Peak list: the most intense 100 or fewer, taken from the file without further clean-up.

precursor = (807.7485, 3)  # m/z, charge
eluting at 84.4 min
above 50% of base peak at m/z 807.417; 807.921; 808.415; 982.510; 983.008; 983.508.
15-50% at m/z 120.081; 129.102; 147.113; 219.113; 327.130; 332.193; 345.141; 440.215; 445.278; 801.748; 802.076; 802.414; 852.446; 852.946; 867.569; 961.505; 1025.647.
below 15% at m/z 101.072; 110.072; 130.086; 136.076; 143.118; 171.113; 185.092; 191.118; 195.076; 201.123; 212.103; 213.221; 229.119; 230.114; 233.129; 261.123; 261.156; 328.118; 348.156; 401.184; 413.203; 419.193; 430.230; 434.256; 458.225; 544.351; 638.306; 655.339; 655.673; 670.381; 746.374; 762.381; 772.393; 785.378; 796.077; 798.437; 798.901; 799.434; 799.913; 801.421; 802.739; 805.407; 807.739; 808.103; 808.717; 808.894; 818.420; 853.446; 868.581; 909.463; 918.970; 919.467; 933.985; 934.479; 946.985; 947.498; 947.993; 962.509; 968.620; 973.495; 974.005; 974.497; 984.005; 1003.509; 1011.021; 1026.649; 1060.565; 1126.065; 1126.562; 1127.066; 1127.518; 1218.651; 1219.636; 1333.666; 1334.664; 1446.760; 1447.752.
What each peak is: 147.113 -> y1 +K | 434.256 -> y3 +RM | 670.381 -> y5 +HV | 798.437 -> y6 +Q | 961.505 -> y7 +Y | 1060.565 -> y8 +V | 1218.651 -> y10 +SA | 1333.666 -> y11 +D | 1446.760 -> y12 +L | 852.446 -> y15++ +GTV | 933.985 -> y16++ +Y | 982.510 -> y17++ +P | 230.114 -> b2 +QT | 345.141 -> b3 +D | 458.225 -> b4 +I | 129.102 -> y1-H2O | 130.086 -> y1-NH3 | 261.123 -> y2-NH3 | 973.495 -> y17-H2O++ | 212.103 -> b2-H2O | 327.130 -> b3-H2O | 328.118 -> b3-NH3 | 440.215 -> b4-H2O | 101.072 -> a1 | 430.230 -> a4 | 801.748 -> precursor-H2O+++ | 143.118 -> int(AV-CO) | 171.113 -> int(AV) | 201.123 -> int(TV) | 229.119 -> int(DI) | 419.193 -> int(PYGT) | 110.072 -> Imm-H | 136.076 -> Imm-Y | 799.434 -> y6 iso1 | 802.076 -> precursor-H2O+++ iso1 | 802.414 -> precursor-H2O+++ iso2 | 852.946 -> y15++ iso1 | 853.446 -> y15++ iso2 | 934.479 -> y16++ iso1 | 962.509 -> y7 iso1 | 983.008 -> y17++ iso1 | 983.508 -> y17++ iso2 | 984.005 -> y17++ iso3 | 1334.664 -> y11 iso1 | 1447.752 -> y12 iso1
Best candidate: QTDIPYGTVLDSAVYQHVRMK
Chance of being right: 99%
Could also be: none
Mods: none
Calculated mass: 2420.2158 Da
Mass error: +3.2 ppm
Matched intensity: 49%
Backbone bonds with an ion: 14 of 20
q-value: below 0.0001
Source protein: Glutamate receptor ionotropic, delta-2 (Grid2, Q61625)
Location: 674-694
Taxon: Mus musculus
Precursor neutral mass: 2420.224 Da
Order taken from the database: Q1-T2, G7-V9, S12-A13, H17-V18, R19-M20

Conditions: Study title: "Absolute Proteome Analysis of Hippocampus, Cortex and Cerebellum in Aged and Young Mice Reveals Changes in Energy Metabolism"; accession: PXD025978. Derived from Mus musculus. Sample details: strain: C57BL/10J; extract: SDS lysate, MED FASP LysC and trypsin digest. The proteins had been digested by trypsin. The instrument was Q Exactive HF, and the fragmentation method was HCD.